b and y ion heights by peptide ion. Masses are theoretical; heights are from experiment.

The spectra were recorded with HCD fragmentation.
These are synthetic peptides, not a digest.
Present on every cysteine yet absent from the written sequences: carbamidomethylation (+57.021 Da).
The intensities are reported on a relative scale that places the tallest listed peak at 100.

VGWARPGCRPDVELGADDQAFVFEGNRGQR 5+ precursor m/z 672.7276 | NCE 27
BEGIN PEAKS
157.097 [15] "b2"
175.119 [14] "y1"
344.186 [4] "y6^2+"
408.707 [7] "y7^2+"
482.241 [45] "y8^2+"
494.242 [3] "b13^3+"
531.776 [48] "y9^2+"
550.944 [4] "b15^3+"
570.315 [4] "b5"
605.310 [99] "y10^2+"
626.804 [8] "b11^2+"
627.306 [14] "y17^3+"
640.828 [92] "y11^2+"
651.307 [25] "b18^3+"
670.321 [6] "y18^3+"
676.338 [9] "b12^2+"
704.858 [19] "y12^2+"
740.859 [36] "b13^2+"
762.371 [19] "y13^2+"
797.401 [29] "b14^2+"
816.407 [100] "y7"
819.885 [18] "y14^2+"
825.912 [30] "b15^2+"
861.431 [25] "b16^2+"
883.914 [9] "y16^2+"
884.420 [12] "b8"
918.944 [20] "b17^2+"
976.458 [18] "b18^2+"
1076.005 [7] "b20^2+"
END PEAKS

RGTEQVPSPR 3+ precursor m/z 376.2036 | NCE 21
BEGIN PEAKS
175.119 [1] "y1"
214.130 [1] "b2"
222.614 [1] "b4^2+"
228.632 [25] "y4^2+"
272.172 [3] "y2"
278.166 [1] "y5^2+"
286.643 [9] "b5^2+"
315.178 [2] "b3"
336.177 [1] "b6^2+"
359.204 [4] "y3"
444.220 [12] "b4"
456.257 [100] "y4"
555.325 [3] "y5"
572.279 [74] "b5"
671.347 [11] "b6"
683.383 [1] "y6"
END PEAKS

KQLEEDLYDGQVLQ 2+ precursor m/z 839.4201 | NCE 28
BEGIN PEAKS
147.076 [79] "y1"
257.161 [3] "b2"
260.160 [100] "y2"
359.229 [9] "y3"
370.245 [7] "b3"
428.724 [2] "b7^2+"
487.287 [1] "y4"
499.287 [8] "b4"
510.256 [3] "b8^2+"
544.309 [1] "y5"
567.769 [14] "b9^2+"
596.280 [11] "b10^2+"
628.330 [11] "b5"
659.336 [2] "y6"
660.309 [36] "b11^2+"
709.844 [27] "b12^2+"
743.357 [11] "b6"
766.386 [3] "b13^2+"
822.399 [5] "y7"
856.441 [28] "b7"
1019.504 [29] "b8"
1134.531 [18] "b9"
1191.553 [8] "b10"
1319.611 [32] "b11"
1418.680 [30] "b12"
1531.764 [7] "b13"
END PEAKS

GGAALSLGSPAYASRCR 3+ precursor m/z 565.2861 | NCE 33
BEGIN PEAKS
115.050 [1] "b2"
168.078 [1] "y2^2+"
175.119 [2] "y1"
186.087 [19] "b3"
257.124 [16] "b4"
335.150 [1] "y2"
370.208 [2] "b5"
406.695 [1] "y6^2+"
457.241 [1] "b6"
490.740 [10] "y8^2+"
491.251 [4] "y3"
534.256 [6] "y9^2+"
562.767 [43] "y10^2+"
570.325 [1] "b7"
578.283 [1] "y4"
619.309 [29] "y11^2+"
649.320 [1] "y5"
662.825 [100] "y12^2+"
719.367 [37] "y13^2+"
754.886 [10] "y14^2+"
790.404 [1] "y15^2+"
812.383 [1] "y6"
980.473 [2] "y8"
1124.527 [1] "y10"
END PEAKS

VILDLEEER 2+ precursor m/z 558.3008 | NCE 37
BEGIN PEAKS
175.119 [30] "y1"
213.160 [56] "b2"
304.162 [31] "y2"
326.244 [1] "b3"
338.169 [1] "y5^2+"
433.204 [19] "y3"
441.271 [2] "b4"
452.225 [1] "y7^2+"
562.247 [18] "y4"
675.331 [72] "y5"
790.358 [53] "y6"
903.442 [100] "y7"
1016.526 [8] "y8"
END PEAKS